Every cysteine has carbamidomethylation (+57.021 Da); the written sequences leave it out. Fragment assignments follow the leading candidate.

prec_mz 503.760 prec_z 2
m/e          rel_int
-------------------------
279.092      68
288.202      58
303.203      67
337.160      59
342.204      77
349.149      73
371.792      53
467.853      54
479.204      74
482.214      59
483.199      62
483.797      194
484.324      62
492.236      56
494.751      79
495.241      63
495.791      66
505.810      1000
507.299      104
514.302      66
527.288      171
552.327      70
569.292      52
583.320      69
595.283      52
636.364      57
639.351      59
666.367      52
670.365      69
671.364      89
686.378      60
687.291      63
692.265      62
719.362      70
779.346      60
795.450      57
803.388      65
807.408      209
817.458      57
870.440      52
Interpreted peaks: 303.203 y3 +VGK, 507.299 y5 +FG, 670.365 y6 +Y, 807.408 y7 +H, 337.160 b3 +QAH, 803.388 b7, 482.214 b4-18, 483.199 b4-17, 687.291 b6-17, 494.751 precursor-18(2+), 495.241 precursor-17(2+)
Interpretation: QAHYFGVGK
Probability correct: 0.99
Close rivals: nothing close
Modified residues: none
Formula: C47H67N13O12
Explained intensity: 23%
Organism: Caulobacter vibrioides
Measured neutral mass: 1005.505 Da
Residues the ladder does not order: Q1-A2, F5-G6, G8-K9

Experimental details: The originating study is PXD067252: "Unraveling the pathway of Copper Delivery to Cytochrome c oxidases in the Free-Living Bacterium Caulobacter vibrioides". Taxon: Caulobacter vibrioides NA1000. The sample: strain: NA1000; material: whole cells. The digest was prepared with trypsin. Measured on timsTOF Pro.